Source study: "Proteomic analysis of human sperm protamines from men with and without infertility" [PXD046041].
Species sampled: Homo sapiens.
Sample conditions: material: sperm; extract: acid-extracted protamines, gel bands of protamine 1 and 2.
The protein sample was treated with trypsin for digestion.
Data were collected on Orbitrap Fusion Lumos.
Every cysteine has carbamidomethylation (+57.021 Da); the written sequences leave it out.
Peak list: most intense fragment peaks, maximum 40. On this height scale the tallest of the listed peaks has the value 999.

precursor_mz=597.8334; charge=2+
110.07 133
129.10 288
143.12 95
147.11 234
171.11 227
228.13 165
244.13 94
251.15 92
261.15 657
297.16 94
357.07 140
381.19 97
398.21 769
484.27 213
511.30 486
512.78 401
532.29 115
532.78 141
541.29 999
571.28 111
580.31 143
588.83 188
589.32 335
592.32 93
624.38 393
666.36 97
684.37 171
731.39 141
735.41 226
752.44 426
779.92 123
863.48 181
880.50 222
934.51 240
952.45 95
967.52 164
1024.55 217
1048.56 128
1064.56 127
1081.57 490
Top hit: LGGSQQLLHNK - 0.99
Bonds covered: 10 of 10
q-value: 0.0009
From protein: Semenogelin-1 (SEMG1, P04279)
Position in protein: 100-110
Species: Homo sapiens
Termini: one end was not made by the enzyme
What each peak is: 110.07 H immonium, 129.10 y1-H2O+, 143.12 a2+, 147.11 y1+, 171.11 b2+, 228.13 b3+, 244.13 y2-NH3+, 251.15 LH internal, 261.15 y2+, 297.16 b4-H2O+, 381.19 y3-NH3+, 398.21 y3+, 484.27 y8++, 511.30 y4+, 512.78 y9++, 532.29 y10-H2O++, 532.78 y10-NH3++, 541.29 y10++, 571.28 b6+, 588.83 parent-H2O++, 589.32 parent-NH3++, 624.38 y5+, 666.36 b7-H2O+, 684.37 b7+, 735.41 y6-NH3+, 752.44 y6+, 863.48 y7-NH3+, 880.50 y7+, 934.51 b9+, 1024.55 y9+, 1081.57 y10+